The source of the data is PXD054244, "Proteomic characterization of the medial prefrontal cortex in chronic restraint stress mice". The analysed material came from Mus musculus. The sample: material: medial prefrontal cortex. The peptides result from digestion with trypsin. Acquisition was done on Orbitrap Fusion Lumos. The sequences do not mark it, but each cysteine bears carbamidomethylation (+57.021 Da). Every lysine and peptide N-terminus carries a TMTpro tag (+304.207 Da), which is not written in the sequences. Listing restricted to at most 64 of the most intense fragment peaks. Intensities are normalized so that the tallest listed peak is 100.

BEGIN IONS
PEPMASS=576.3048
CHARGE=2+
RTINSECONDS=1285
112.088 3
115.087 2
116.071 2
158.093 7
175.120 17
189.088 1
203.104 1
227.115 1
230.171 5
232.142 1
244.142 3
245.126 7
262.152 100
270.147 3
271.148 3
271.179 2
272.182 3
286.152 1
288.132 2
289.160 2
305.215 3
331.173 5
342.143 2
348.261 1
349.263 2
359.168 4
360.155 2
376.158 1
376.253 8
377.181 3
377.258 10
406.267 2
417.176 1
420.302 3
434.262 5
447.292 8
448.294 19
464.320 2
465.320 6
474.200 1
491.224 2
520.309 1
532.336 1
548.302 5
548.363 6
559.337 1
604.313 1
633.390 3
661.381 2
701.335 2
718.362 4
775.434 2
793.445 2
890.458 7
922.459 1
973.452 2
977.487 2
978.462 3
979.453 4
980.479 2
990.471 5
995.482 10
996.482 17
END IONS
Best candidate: DQLNDSR
Est. probability: 98%
PTMs: only the fixed ones | Elemental formula: C40[13C]7H79N13[15N]2O18 | Precursor error: +4.1 ppm | Intensity explained: 52% | Cleavages seen: 5 of 6 | Organism: Mus musculus | Order not fixed by the main ion series: D1-Q2
What each peak is:
- y1, 175.12
- y2, 262.15
- y3, 377.18
- y4, 491.22
- y5, 604.31
- b2, 548.30
- b3, 661.38
- b4, 775.43
- b5, 890.46
- b6, 977.49
- y1-NH3, 158.09
- y2-H2O, 244.14
- y2-NH3, 245.13
- y3-H2O, 359.17
- y3-NH3, 360.16
- y4-NH3, 474.20
- a2, 520.31
- a3, 633.39
- immonium R-NH3, 112.09
- cleaved tag, 305.22